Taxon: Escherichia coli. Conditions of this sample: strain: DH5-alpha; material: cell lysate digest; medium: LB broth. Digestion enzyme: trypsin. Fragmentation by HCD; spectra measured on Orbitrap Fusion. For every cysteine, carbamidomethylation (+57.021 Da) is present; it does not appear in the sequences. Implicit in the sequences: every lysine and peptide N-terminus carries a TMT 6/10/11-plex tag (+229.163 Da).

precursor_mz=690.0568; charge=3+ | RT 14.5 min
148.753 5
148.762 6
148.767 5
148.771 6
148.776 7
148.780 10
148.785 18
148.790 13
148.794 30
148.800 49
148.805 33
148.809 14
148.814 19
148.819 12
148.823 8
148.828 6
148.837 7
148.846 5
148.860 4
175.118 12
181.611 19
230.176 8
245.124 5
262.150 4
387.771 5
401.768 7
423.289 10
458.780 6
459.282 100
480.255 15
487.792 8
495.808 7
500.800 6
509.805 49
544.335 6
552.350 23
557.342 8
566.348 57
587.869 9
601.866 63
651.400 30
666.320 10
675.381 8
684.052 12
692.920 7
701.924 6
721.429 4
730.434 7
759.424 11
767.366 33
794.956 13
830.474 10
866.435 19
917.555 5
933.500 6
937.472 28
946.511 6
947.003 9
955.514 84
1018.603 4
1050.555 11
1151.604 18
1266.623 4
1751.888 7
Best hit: KTNDTLAVTGEAFSR [confident, 99%]
Molecular formula: C84[13C]8H152N22[15N]2O29; Theoretical neutral mass: 2067.1366 Da; Source protein: L-cystine-binding protein TcyJ (tcyJ, P0AEM9)
Assigned peaks:
148.753 5 unassigned
148.762 6 unassigned
148.767 5 unassigned
148.771 6 unassigned
148.776 7 unassigned
148.780 10 unassigned
148.785 18 unassigned
148.790 13 unassigned
148.794 30 unassigned
148.800 49 unassigned
148.805 33 unassigned
148.809 14 unassigned
148.814 19 unassigned
148.819 12 unassigned
148.823 8 unassigned
148.828 6 unassigned
148.837 7 unassigned
148.846 5 unassigned
148.860 4 unassigned
175.118 12 y1
181.611 19 unassigned
230.176 8 unassigned
245.124 5 y2-NH3
262.150 4 y2
387.771 5 unassigned
401.768 7 b3^2
423.289 10 unassigned
458.780 6 unassigned
459.282 100 b4^2
480.255 15 y4
487.792 8 unassigned
495.808 7 unassigned
500.800 6 b5-H2O^2
509.805 49 b5^2
544.335 6 unassigned
552.350 23 unassigned
557.342 8 b6-H2O^2
566.348 57 b6^2
587.869 9 unassigned
601.866 63 b7^2
651.400 30 b8^2
666.320 10 y6
675.381 8 unassigned
684.052 12 precursor-H2O^3
692.920 7 b9-H2O^2
701.924 6 b9^2
721.429 4 b10-H2O^2
730.434 7 b10^2
759.424 11 unassigned
767.366 33 y7
794.956 13 b11^2
830.474 10 b12^2
866.435 19 y8
917.555 5 b4
933.500 6 unassigned
937.472 28 y9
946.511 6 unassigned
947.003 9 unassigned
955.514 84 unassigned
1018.603 4 b5
1050.555 11 y10
1151.604 18 y11
1266.623 4 y12
1751.888 7 unassigned